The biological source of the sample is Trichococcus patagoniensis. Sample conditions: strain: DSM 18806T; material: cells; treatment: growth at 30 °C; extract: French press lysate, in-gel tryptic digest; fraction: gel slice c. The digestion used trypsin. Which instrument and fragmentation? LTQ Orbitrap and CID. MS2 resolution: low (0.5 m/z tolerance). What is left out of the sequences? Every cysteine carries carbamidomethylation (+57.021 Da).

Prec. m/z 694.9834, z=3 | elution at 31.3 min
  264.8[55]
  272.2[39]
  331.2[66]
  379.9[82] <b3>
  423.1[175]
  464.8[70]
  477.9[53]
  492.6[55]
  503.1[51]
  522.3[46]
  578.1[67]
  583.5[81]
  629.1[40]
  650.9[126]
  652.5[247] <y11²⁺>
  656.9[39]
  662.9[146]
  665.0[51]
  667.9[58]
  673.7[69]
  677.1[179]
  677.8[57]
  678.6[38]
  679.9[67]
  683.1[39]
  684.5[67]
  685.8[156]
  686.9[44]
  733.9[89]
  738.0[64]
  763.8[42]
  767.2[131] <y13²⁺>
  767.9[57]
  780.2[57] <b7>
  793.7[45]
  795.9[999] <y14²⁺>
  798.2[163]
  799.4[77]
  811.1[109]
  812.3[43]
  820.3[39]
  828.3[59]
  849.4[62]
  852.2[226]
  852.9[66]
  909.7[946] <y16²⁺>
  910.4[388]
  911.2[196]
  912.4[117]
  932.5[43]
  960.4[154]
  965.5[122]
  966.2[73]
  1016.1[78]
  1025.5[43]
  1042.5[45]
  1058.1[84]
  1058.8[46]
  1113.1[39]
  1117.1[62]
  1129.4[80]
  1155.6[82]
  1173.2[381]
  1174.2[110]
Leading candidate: YTDLGDDFHPQLVM(ox)ACGK
Assignment confidence: 90%
Not ruled out: n/a
Modified residues: oxidation on M14; Precursor error: +4.7 ppm; Bonds covered: 5 of 17; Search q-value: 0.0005; Source protein: Glycosyl transferase family 2 (C8U37_102138, A0A2T5IQD1); Location: 148-165; Protein's organism: Trichococcus patagoniensis; Neutral mass: 2081.928 Da; Residues whose order the peaks leave open: Y1-T2, F8-K18